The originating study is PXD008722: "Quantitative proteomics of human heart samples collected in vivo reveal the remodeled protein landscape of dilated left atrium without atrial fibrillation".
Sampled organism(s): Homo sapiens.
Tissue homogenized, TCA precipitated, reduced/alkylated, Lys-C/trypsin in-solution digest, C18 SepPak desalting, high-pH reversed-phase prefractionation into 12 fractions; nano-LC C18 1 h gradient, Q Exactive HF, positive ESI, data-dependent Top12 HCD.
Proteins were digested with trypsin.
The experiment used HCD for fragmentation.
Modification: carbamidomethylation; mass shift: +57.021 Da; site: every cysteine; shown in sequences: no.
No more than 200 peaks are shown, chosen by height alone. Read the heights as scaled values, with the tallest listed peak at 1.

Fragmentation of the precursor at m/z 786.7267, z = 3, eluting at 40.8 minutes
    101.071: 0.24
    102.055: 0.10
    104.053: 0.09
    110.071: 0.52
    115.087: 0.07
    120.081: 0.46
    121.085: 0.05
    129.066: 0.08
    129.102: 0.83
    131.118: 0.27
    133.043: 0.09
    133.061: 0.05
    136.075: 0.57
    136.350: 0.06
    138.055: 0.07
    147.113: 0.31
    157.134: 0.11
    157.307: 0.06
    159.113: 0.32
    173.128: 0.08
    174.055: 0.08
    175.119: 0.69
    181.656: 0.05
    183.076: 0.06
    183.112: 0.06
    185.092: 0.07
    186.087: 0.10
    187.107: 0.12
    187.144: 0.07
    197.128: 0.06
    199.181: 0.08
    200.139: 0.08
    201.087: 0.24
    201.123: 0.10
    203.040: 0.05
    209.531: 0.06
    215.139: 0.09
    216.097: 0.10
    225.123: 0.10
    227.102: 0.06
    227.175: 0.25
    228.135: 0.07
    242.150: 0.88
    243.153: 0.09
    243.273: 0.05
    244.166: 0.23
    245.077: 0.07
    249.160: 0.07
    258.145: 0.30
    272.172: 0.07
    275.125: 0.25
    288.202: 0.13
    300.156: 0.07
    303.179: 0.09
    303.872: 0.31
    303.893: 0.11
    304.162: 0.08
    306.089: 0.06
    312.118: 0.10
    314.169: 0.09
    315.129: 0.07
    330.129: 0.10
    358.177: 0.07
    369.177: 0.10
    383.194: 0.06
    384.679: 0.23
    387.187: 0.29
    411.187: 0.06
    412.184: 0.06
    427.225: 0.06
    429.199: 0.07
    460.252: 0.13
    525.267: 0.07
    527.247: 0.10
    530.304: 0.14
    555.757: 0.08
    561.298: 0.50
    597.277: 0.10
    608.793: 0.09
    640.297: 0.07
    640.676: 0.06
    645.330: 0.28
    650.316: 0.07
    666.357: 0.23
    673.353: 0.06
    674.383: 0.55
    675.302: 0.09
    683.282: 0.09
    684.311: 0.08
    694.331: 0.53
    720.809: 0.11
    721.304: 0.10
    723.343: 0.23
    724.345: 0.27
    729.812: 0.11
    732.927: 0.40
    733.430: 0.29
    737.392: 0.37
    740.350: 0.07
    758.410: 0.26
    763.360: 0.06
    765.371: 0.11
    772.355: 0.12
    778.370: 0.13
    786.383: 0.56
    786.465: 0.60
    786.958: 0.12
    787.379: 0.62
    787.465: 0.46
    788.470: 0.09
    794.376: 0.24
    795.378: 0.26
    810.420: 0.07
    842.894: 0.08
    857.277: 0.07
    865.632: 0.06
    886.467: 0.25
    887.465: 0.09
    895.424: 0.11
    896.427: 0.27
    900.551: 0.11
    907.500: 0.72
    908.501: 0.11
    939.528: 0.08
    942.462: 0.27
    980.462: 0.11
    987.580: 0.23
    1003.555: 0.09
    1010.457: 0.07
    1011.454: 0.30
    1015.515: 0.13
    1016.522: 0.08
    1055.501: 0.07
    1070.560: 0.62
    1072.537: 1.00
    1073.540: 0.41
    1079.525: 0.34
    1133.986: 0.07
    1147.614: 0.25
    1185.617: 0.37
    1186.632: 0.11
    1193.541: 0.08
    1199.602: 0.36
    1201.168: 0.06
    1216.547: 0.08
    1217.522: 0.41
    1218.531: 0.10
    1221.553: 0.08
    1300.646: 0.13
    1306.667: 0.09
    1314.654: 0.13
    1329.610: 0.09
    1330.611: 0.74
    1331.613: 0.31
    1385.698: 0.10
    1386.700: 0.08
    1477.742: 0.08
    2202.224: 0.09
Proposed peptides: {"HHHIDQLGDGTCSLLITGLDR": 0.99}
Formula: C99H160N32O33S
Bond coverage: 15 of 20
Protein match: Obscurin (OBSCN, Q5VST9)
Residues: 4943-4963
Order taken from the database: G8-D9, G18-D20
Peak identities: imm Q 101.071 | imm H 110.071 | imm C(cam) 133.043 | y1 175.119 | b2 275.125 | b6++ 384.679 | b3 412.184 | y4 460.252 | b4 525.267 | b9++ 527.247 | b10++ 555.757 | y5 561.298 | b11-H2O++ 597.277 | b5 640.297 | y6 674.383 | b13-H2O++ 720.809 | b13-H2O++ 13C 721.304 | b13++ 729.812 | b15++ 842.894 | y8 900.551 | y9 987.580 | y10 1147.614 | b11-H2O 1193.541 | y14 1477.742